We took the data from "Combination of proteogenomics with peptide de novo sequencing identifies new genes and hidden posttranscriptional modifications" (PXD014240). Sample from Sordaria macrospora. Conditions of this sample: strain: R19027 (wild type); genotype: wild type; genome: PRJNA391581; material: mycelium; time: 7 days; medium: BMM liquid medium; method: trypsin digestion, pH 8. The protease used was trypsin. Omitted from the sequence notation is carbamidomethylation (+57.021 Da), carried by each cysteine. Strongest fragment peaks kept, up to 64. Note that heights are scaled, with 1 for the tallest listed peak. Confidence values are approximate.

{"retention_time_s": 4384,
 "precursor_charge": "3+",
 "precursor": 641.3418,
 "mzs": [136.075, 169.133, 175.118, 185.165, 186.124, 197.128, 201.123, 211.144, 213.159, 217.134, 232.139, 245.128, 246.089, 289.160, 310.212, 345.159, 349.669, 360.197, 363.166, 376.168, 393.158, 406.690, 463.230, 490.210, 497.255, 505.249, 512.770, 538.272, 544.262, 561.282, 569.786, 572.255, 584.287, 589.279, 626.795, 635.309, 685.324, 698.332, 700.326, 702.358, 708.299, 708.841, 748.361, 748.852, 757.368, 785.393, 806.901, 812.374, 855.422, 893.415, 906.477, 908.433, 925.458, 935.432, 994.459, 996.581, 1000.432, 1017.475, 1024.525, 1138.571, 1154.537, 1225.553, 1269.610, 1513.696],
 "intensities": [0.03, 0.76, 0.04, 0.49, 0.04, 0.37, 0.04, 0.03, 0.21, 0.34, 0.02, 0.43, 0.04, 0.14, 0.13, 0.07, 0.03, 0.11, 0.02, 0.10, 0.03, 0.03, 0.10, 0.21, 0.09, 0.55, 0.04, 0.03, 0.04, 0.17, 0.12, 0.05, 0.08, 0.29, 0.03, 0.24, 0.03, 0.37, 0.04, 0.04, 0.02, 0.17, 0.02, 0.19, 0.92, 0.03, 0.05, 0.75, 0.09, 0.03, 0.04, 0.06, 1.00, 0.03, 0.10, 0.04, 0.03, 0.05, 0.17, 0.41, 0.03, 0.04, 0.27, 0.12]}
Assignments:
175.118: y1 +R
232.139: y2 +G
289.160: y3 +G
360.197: y4 +A
497.255: y5 +H
584.287: y6 +S
698.332: y8 +GG
349.669: y8++
812.374: y9 +N
406.690: y9++
925.458: y10 +L
463.230: y10++
1024.525: y11 +V
512.770: y11++
1138.571: y12 +N
569.786: y12++
1269.610: y13 +M
635.309: y13++
708.841: y14++ +F
757.368: y15++ +P
806.901: y16++ +V
538.272: y16+++
855.422: y17++ +P
213.159: b2 +VL
310.212: b3 +P
908.433: y10-NH3
626.795: y13-NH3++
700.326: y14-NH3++
748.361: y15-H2O++
748.852: y15-NH3++
185.165: a2
169.133: internal PV-CO
197.128: internal PV
211.144: internal LP
217.134: internal PF-CO
245.128: internal PF
246.089: internal MN
345.159: internal MNV
376.168: internal PFM
393.158: internal FMN
490.210: internal PFMN
589.279: internal PFMNV
702.358: internal PFMNVL
Peptide call: VLPVPFMNVLNGGSHAGGR (0.99)
Modifications: none | Monoisotopic mass: 1920.9992 Da | Bonds covered: 16 of 18 | Source protein: Enolase (SMACR_00379, A0A8S8ZQ61) | Species: Sordaria macrospora | Measured neutral mass: 1921.004 Da | Residues whose order the peaks leave open: V1-L2